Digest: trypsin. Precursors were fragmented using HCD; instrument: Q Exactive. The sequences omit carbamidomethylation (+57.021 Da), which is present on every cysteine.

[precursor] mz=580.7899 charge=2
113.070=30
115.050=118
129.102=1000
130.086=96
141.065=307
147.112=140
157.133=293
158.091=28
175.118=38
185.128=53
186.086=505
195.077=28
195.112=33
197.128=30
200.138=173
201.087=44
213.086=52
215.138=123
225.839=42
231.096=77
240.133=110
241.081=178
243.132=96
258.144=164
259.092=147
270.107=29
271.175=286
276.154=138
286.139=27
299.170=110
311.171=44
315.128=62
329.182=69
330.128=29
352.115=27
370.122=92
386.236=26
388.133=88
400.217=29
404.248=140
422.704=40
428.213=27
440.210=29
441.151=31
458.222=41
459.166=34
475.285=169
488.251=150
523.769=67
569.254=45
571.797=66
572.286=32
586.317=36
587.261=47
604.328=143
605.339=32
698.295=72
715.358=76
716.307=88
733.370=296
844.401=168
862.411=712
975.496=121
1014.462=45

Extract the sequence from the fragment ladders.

Neutral mass 1159.565 Da (precursor m/z 580.7899, 2+).

y series, reading in from the C-terminus, initial value water plus a proton (19.018):
y1 147.112: +128.094 = K
y2 276.154: +129.042 = E
y3 404.248: +128.094 = K
y4 475.285: +71.037 = A
y5 604.328: +129.043 = E
y6 733.370: +129.042 = E
y7 862.411: +129.041 = E
y8 975.496: +113.085 = L/I
MH+ - last y ion: 185.08 = a gap that could be A + N, or G + Q

The b-ion series, read from the N-terminus, with a start of 1.007 (one proton):
b 115.050: +114.043 = tentatively N, or G + G
b 186.086: +71.036 = A
b 299.170: +113.084 = L/I
b 428.213: +129.043 = E
b 1014.462: +586.249 = a gap that this step does not resolve
From the last b ion to the whole peptide (MH+ - H2O): 128.10 = K

Sequence with mass gaps: <gap 114.043>ALEEEAKEK. I and L are not distinguished.

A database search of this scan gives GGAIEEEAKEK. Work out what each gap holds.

GG accounts for the 114.043 gap (calc. 114.043).
The peptide's calculated mass is 1159.572 Da.

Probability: 0.99
Explained peaks:
ion	m/z
b2	115.05
y1-H2O	129.10
y1-NH3	130.09
y1	147.11
internal-AI-CO	157.13
a3	158.09
internal-AI	185.13
b3	186.09
internal-AK	200.14
internal-EA	201.09
internal-IE-CO	215.14
internal-EE-CO	231.10
internal-EE-H2O	241.08
internal-IE	243.13
y2-H2O	258.14
internal-EE	259.09
a4	271.18
y2	276.15
b4	299.17
internal-EAK-H2O	311.17
internal-EAK	329.18
internal-EEA	330.13
internal-EEE-H2O	370.12
y3-H2O	386.24
internal-EEE	388.13
a5	400.22
y3	404.25
y7-H2O++	422.70
b5	428.21
internal-EEAK	458.22
y4	475.29
y8++	488.25
y9++	523.77
y5-H2O	586.32
y5	604.33
y6-H2O	715.36
y6	733.37
y7-H2O	844.40
y7	862.41
y8	975.50
b10	1014.46